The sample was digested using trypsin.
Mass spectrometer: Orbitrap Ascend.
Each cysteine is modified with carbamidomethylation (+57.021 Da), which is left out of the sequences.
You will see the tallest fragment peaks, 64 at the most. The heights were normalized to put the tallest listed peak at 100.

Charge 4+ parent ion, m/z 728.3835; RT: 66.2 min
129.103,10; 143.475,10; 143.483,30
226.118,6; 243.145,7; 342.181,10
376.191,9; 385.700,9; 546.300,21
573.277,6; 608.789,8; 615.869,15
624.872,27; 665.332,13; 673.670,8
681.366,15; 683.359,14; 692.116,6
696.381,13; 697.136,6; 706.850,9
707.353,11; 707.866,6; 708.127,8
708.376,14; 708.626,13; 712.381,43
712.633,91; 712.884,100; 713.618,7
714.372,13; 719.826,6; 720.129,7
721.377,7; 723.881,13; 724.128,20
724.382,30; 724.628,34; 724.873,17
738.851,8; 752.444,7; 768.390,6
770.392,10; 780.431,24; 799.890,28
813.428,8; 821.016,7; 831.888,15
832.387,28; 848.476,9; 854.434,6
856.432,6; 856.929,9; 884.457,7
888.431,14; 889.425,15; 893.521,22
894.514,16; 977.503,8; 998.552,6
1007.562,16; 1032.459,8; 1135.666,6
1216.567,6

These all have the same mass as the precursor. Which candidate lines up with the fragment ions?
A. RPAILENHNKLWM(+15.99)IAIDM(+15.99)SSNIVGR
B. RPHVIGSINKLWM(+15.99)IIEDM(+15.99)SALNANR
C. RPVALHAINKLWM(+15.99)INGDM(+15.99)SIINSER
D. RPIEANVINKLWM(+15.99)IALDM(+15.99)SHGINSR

Chosen: D (RPIEANVINKLWM(+15.99)IALDM(+15.99)SHGINSR). Matches (b and y ions) = 0 for A, 0 for B, 0 for C and 21 for D.

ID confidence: 99%
Marked peaks:
712.884,precursor-CH4SO++++ 2nd isotope
712.633,precursor-CH4SO++++ isotope
712.381,precursor-CH4SO++++
724.628,precursor-NH3++++ 2nd isotope
724.382,precursor-NH3++++ isotope
832.387,y14++ isotope
799.890,y14-CH4SO++
624.872,b11++
780.431,b7
893.521,b8
546.300,y5
724.128,precursor-NH3++++
724.873,precursor-NH3++++ 3rd isotope
1007.562,b9
615.869,b11-H2O++
681.366,b6
831.888,y14++
888.431,y15++
683.359,y6
665.332,y12++
723.881,precursor-H2O++++
714.372,b18+++
707.353,y13-CH4SO++ isotope
342.181,y6++
770.392,y7
706.850,y13-CH4SO++
385.700,y7++
856.929,y15-CH4SO++ isotope
376.191,y3
1032.459,y9
738.851,y13++
608.789,y11++
752.444,a7
573.277,y10++
1216.567,y11
856.432,y15-CH4SO++
1135.666,b10